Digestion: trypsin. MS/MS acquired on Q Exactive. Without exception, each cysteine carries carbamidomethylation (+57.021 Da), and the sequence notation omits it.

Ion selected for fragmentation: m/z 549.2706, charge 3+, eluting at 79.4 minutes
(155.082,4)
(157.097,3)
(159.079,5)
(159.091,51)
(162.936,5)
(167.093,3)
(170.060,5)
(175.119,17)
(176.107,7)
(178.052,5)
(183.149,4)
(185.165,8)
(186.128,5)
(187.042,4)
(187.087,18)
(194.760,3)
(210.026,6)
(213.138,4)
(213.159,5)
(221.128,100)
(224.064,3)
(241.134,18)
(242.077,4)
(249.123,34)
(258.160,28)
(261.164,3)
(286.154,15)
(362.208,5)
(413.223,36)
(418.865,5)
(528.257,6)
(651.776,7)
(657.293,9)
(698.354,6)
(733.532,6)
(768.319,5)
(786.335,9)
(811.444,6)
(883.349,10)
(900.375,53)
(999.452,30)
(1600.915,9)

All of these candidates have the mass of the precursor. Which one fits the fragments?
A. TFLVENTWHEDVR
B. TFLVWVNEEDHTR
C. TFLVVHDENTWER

TFLVWVNEEDHTR, labeled B. For the b and y ions, the match counts are 3 for A, 9 for B and 4 for C.

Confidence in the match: 99%
Annotation:
175.119	y1
413.223	y3
528.257	y4
657.293	y5
786.335	y6
900.375	y7
999.452	y8
249.123	b2
362.208	b3
258.160	y2-H2O
768.319	y6-H2O
883.349	y7-NH3
221.128	a2
185.165	internal-LV-CO
213.159	internal-LV
286.154	internal-VW
159.091	imm(W)